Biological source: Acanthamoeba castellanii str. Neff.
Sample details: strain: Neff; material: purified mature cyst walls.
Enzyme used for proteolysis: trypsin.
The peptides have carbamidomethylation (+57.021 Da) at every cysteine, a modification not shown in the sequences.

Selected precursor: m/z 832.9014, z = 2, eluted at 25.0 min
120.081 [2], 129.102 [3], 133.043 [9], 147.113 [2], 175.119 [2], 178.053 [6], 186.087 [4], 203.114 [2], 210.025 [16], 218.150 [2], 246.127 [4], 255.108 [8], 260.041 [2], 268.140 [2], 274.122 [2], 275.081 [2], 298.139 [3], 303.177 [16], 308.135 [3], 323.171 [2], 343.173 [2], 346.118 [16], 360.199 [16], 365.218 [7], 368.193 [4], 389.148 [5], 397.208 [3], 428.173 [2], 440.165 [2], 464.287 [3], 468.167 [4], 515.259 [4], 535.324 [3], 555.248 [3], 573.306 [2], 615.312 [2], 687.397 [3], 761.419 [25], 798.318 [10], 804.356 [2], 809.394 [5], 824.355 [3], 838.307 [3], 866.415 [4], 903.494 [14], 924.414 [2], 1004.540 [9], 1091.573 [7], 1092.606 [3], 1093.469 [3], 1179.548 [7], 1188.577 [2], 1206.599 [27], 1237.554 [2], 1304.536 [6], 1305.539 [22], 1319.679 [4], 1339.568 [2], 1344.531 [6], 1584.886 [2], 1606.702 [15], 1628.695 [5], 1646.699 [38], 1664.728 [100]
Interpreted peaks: 147.113 -> y1+ +K; 218.150 -> y2+ +A; 365.218 -> y3+ +F; 464.287 -> y4+ +V; 535.324 -> y5+ +A; 761.419 -> y7+ +PE; 903.494 -> y9+ +AA; 1004.540 -> y10+ +T; 1091.573 -> y11+ +S; 1206.599 -> y12+ +D; 1319.679 -> y13+ +I; 186.087 -> b2+ +AN; 346.118 -> b3+ +C; 129.102 -> y1-H2O+; 298.139 -> int(APE); 389.148 -> int(CID); 397.208 -> int(PEAV); 615.312 -> int(PEAVFA); 120.081 -> imm(F); 133.043 -> imm(C(cam))
Leading candidate: ANCIDSTAAPEAVFAK
How sure: 0.99
Modified residues: only the fixed ones; Elemental formula: C71H113N19O25S; Calculated mass: 1663.7876 Da; Precursor mass error: +0.4 ppm; Share of listed intensity explained: 30%; Bonds covered: 12 of 15; Taxon: Acanthamoeba castellanii; Neutral mass: 1663.788 Da; Order taken from the database: A1-N2, P10-E11